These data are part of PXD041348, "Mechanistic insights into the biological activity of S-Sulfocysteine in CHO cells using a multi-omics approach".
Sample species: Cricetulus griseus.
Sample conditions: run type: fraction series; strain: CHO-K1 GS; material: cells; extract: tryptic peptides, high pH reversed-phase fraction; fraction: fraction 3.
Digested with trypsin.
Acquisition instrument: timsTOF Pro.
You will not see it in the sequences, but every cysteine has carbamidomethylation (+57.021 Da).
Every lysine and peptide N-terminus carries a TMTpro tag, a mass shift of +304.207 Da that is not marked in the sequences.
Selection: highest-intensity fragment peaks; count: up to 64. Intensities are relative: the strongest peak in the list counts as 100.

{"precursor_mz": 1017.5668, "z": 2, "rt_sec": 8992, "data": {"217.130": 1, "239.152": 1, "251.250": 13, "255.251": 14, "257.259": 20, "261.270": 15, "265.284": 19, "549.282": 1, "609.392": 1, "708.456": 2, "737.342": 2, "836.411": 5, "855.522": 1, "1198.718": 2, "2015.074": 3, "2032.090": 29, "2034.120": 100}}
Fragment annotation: y3 +GTK (609.392), y4 +V (708.456), y5 +F (855.522), y8 +PFV (1198.718), b2 +ED (549.282), b4 +GM (737.342), b5 +V (836.411), precursor (2034.120)
Plausible peptides:
* EDGMVPFVFVGTK 90%
Calculated mass: 2033.1153 Da | Mass error: +1.9 ppm | Matched intensity: 50% | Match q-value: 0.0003 | Stretches of unproven order: E1-D2, G3-M4, P6-V8, G11-K13